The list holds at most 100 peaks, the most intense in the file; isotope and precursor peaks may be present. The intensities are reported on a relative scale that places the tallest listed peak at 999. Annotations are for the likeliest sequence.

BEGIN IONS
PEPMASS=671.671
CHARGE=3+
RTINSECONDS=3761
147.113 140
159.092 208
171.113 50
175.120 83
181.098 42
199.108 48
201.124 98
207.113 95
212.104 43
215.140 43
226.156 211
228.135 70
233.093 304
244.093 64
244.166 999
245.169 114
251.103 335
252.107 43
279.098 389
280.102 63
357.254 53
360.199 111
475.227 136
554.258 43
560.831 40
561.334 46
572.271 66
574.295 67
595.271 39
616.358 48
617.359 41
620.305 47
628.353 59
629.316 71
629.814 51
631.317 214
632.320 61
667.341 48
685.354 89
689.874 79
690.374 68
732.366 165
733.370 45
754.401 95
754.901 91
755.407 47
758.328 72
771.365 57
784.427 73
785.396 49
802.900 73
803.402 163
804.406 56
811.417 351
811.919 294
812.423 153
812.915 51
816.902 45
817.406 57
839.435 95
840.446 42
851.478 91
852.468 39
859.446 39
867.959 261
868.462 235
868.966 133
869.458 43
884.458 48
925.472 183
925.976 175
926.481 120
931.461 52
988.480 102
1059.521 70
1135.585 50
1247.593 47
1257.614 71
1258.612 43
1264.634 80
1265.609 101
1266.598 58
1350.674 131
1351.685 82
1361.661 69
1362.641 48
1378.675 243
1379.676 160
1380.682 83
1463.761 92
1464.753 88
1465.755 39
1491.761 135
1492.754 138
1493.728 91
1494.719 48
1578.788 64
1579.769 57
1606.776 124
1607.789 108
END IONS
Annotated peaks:
147.113  y1 +K
244.166  y2 +P
357.254  y3 +L
560.831  y9++
689.874  y11++ +EE
811.417  y13++ +NE
867.959  y14++ +I
925.472  y15++ +D
279.098  b2 +YD
226.156  y2-H2O
802.900  y13-NH3++
859.446  y14-NH3++
251.103  a2
245.169  y2 isotope
252.107  a2 isotope
280.102  b2 isotope
561.334  y9++ isotope
690.374  y11++ isotope
811.919  y13++ isotope
812.423  y13++ 2nd isotope
868.462  y14++ isotope
868.966  y14++ 2nd isotope
925.976  y15++ isotope
926.481  y15++ 2nd isotope
Match: YDINEEELRPYFSLPK
Assignment confidence: 99%
PTMs: none
Intensity explained: 42%
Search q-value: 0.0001
Probable co-eluting peptide: AGGGSLEIVVSESGWPTAGGAATGVDNAR [z=4] - y1 175.120, y3 360.199, y4 475.227, b7 572.271, y5 574.295, y6 631.317, b8 685.354, y7 732.366, b9 784.427, y8 803.402, y10 931.461, y11 988.480, y12 1059.521, y14 1257.614

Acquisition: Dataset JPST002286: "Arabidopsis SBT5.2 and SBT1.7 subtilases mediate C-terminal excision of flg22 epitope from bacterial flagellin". Sample conditions: organism: Arabidopsis thaliana; strain: Columbia; material: submerged culture medium; genotype: wild type; medium: B5 liquid medium with 1% sucrose; extract: Lys-C/trypsin digest. Peptides were produced with trypsin as the protease. MS instrument: Q Exactive | fragmentation: HCD.